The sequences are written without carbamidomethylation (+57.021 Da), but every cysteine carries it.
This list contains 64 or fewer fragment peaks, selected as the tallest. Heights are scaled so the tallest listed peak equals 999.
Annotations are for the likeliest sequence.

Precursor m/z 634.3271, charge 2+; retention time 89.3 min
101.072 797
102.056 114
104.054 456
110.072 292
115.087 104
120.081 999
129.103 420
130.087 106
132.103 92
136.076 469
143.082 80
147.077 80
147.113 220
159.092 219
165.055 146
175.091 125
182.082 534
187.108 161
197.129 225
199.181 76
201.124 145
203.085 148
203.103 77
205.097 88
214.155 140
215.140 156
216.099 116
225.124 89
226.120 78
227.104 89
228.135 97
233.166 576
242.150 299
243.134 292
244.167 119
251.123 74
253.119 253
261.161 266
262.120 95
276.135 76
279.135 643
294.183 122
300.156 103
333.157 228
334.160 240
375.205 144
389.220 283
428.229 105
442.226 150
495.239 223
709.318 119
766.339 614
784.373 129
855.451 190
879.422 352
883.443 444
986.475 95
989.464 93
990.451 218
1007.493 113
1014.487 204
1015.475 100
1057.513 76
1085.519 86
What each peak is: 101.072: Imm-Q; 102.056: Imm-E; 120.081: Imm-F; 129.103: y1-H2O; 130.087: y1-NH3; 147.113: y1; 228.135: internal IGG; 233.166: a2; 261.161: b2; 294.183: y2; 389.220: b3; 495.239: y9-H2O^2+; 709.318: y6; 766.339: y7; 879.422: y8; 989.464: y9-H2O; 990.451: y9-NH3; 1007.493: y9
Best hit: FLQIGGDNEFK, 0.99
Elemental formula: C58H86N14O18 | Monoisotopic mass: 1266.6245 Da | Bond coverage: 6 of 10 | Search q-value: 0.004 | Protein: NodB homology domain-containing protein (NEMVEDRAFT_v1g140878, A7T0W4) | Termini: one end was not made by the enzyme

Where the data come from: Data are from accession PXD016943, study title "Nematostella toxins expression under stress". Material from Nematostella vectensis was analysed. Conditions of this sample: material: whole polyps (3 females pooled); strain: North Carolina population; treatment: control (20 °C, normal conditions). enzyme=trypsin. MS2 spectra: HCD, acquired on Q Exactive.